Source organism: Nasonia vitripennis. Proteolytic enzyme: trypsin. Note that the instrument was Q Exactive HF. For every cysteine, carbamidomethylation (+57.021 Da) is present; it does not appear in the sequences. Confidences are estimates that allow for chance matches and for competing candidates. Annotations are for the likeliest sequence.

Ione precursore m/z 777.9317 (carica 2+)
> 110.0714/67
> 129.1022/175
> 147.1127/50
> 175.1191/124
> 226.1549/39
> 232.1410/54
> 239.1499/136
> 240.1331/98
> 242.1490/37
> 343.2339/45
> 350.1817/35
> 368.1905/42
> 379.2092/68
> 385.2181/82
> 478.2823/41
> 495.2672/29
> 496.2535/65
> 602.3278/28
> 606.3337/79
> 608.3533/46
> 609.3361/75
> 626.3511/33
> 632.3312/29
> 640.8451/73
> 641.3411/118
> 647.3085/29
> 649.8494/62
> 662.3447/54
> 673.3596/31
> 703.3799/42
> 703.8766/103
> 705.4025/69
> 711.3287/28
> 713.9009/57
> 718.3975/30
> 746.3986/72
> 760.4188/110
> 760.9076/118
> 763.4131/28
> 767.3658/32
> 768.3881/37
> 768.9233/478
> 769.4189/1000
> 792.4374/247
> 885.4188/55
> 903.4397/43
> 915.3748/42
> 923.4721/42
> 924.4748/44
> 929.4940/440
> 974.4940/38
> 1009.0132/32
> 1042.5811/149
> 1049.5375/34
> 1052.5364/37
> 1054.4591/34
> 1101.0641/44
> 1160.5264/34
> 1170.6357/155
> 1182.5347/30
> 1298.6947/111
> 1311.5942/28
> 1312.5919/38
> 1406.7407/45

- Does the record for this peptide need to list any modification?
  No, none.

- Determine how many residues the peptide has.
  It has 13 residues.

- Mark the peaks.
  175.12 = y1 +R | 232.14 = y2 +G | 379.21 = y3 +F | 478.28 = y4 +V | 606.33 = y5 +Q | 705.40 = y6 +V | 792.44 = y7 +S | 929.49 = y8 +H | 1042.58 = y9 +I | 1170.64 = y10 +Q | 1298.69 = y11 +Q | 649.85 = y11++ | 713.90 = y12++ +K | 385.22 = b3 +QKQ | 626.35 = b5 +QI | 763.41 = b6 +H | 640.85 = y11-H2O++ | 641.34 = y11-NH3++ | 239.15 = b2-H2O | 240.13 = b2-NH3 | 368.19 = b3-NH3 | 495.27 = b4-H2O | 496.25 = b4-NH3 | 608.35 = b5-H2O | 609.34 = b5-NH3 | 746.40 = b6-NH3 | 768.92 = precursor-H2O++ | 769.42 = precursor-NH3++ | 242.15 = internal QI | 110.07 = imm(H)

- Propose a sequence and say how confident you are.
  QKQQIHSVQVFGR 99%

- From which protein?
  Small ribosomal subunit protein uS9 (100680414, A0A7M7GEU6), residues 5 to 17.

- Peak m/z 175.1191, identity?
  The peak at m/z 175.1191 is assigned to y1, which represents the last residue (R), charge 1+.